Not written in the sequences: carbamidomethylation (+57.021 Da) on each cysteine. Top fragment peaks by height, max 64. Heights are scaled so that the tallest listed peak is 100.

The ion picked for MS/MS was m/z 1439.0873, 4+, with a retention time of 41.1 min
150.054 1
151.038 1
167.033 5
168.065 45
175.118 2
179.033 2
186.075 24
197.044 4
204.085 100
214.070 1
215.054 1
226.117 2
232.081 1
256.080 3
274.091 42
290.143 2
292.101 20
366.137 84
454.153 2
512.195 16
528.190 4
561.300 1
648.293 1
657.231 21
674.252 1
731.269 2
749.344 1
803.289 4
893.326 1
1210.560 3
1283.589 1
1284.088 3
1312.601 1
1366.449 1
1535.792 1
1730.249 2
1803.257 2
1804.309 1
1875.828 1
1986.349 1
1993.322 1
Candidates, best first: not identified
Measured neutral mass: 5752.320 Da

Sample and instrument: The peptides result from digestion with trypsin. Fragmentation type: HCD.